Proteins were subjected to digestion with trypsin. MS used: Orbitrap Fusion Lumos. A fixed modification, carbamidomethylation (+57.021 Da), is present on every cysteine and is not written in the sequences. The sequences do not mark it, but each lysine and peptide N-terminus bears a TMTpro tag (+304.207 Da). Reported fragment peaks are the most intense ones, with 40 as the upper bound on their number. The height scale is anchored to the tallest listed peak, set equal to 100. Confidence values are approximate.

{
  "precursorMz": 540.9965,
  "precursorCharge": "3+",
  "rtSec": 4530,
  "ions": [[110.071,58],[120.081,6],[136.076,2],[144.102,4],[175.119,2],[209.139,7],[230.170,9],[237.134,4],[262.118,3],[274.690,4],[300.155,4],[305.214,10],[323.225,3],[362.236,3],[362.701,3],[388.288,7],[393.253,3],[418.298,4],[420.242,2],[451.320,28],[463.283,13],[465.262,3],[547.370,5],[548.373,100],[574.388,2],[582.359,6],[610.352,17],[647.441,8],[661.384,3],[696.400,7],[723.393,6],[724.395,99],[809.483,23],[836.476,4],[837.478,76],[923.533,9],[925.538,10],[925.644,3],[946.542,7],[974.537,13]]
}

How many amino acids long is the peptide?
It contains 9 residues.

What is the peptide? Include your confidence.
GTFNIHVPK
Estimated confidence: 99%

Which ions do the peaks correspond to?
y2 548.37 | b4 724.40 | b5 837.48 | Imm-H 110.07 | y1 451.32 | a5 809.48 | b3 610.35 | b6 974.54 | b2 463.28 | cleaved tag 305.21 | y3 647.44 | a4 696.40 | internal HV-CO 209.14 | a6 946.54 | a3 582.36 | Imm-F 120.08 | y2 2+ 274.69 | internal HV 237.13 | b1 362.24 | internal FN 262.12

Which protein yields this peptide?
Embigin (Emb, P21995), residues 154 to 162.

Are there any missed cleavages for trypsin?
No missed cleavages.

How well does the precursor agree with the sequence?
Calculation gives m/z 540.9954, hence an error of +2.0 ppm.